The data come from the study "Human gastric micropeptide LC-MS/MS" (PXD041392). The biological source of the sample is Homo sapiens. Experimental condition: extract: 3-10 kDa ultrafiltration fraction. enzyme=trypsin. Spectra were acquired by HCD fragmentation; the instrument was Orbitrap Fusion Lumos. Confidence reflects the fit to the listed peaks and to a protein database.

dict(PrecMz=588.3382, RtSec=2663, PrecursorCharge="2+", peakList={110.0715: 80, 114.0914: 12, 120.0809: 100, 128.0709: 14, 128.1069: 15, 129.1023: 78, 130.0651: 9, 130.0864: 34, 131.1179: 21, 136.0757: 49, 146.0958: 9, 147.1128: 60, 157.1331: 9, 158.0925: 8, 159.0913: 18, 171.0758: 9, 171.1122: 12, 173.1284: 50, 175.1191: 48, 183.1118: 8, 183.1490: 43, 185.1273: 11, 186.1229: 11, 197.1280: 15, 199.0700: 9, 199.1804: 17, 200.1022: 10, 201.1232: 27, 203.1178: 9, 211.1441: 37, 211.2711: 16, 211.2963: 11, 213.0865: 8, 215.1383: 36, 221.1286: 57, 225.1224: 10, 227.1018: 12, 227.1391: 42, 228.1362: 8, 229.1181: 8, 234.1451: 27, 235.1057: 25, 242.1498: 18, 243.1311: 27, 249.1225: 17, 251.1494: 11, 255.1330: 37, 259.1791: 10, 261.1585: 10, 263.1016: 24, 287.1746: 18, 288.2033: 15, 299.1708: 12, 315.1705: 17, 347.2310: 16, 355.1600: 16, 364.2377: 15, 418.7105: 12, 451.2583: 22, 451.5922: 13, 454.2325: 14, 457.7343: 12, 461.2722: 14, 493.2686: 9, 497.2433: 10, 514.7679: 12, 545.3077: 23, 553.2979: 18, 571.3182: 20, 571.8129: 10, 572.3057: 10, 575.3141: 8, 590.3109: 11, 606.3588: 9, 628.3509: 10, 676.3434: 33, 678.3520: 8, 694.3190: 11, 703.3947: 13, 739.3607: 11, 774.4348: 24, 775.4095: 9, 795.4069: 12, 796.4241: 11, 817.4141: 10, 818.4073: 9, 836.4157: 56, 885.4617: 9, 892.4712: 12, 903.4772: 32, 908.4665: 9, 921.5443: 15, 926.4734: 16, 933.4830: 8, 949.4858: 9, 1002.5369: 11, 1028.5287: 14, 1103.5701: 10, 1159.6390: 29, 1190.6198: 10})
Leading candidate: [Delta:H(2)C(2)]-VEAQVYILSK
Conf.: good
Monoisotopic mass: 1174.6598 Da
Precursor mass error: +1.8 ppm
Matched intensity: 21%
Bond coverage: 6 of 9
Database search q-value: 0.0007
Protein match: Elongation factor Tu, mitochondrial (TUFM, P49411)
Residues: 355-364
Taxon: Homo sapiens
Observed mass: 1174.662 Da
Order taken from the database: V1-E2, A3-Q4, Y6-I7
Identified fragments:
129.1023,y1-18
130.0864,y1-17
136.0757,imm Y
147.1128,y1
227.1391,a2
234.1451,y2
255.1330,b2
347.2310,y3
454.2325,b4
461.2722,y8^2+
553.2979,b5
606.3588,y5-17
921.5443,y8